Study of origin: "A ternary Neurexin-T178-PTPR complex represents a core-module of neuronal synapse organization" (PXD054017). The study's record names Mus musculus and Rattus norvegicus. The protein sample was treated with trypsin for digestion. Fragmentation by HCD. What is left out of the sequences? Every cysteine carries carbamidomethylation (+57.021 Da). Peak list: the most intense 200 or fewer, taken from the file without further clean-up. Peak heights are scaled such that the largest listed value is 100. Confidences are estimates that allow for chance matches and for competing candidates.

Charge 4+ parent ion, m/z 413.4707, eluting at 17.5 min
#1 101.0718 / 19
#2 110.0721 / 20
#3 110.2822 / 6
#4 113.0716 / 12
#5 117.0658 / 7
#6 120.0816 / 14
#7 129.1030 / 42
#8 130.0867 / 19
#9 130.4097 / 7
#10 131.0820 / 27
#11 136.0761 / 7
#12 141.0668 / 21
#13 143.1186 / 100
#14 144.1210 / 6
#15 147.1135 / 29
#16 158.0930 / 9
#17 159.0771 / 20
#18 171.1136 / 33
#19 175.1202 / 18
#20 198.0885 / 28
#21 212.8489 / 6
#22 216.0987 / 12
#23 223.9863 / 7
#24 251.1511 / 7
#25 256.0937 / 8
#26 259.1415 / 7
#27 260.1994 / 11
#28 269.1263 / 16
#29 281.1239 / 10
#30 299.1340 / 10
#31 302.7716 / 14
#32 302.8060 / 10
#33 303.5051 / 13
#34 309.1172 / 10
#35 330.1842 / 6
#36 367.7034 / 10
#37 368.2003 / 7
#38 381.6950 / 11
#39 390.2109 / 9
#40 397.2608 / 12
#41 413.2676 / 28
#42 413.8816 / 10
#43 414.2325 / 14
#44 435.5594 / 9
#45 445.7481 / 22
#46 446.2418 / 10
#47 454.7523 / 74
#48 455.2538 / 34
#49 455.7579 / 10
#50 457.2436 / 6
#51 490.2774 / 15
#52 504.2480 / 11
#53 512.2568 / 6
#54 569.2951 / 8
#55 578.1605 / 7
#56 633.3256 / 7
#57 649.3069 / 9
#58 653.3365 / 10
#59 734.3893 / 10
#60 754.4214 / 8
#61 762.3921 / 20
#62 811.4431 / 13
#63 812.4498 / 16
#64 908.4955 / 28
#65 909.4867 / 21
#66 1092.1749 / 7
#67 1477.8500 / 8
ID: AVGTQGSAAPGNKDHLK
Confidence in the match: 99%
Close rivals: none
Modifications: none
Theoretical neutral mass: 1649.8485 Da
Cleavages seen: 10 of 16
Precursor neutral mass: 1649.854 Da
Ions assigned:
- 101.0718: Imm-Q
- 110.0721: Imm-H
- 129.1030: y1-H2O
- 130.0867: y1-NH3
- 131.0820: internal GT-CO
- 141.0668: internal GT-H2O
- 143.1186: a2
- 144.1210: a2 iso1
- 147.1135: y1
- 159.0771: internal GT
- 171.1136: b2
- 198.0885: internal GSA-H2O
- 216.0987: internal GSA
- 251.1511: internal HL
- 260.1994: y2
- 269.1263: internal PGN
- 303.5051: y8^3
- 397.2608: y3
- 445.7481: y8-H2O^2
- 446.2418: y8-NH3^2
- 454.7523: y8^2
- 455.2538: y8^2 iso1
- 455.7579: y8^2 iso2
- 457.2436: b5
- 490.2774: y9^2
- 569.2951: y11^2
- 649.3069: internal PGNKDH
- 653.3365: y13-NH3^2
- 754.4214: y6
- 811.4431: y7
- 908.4955: y8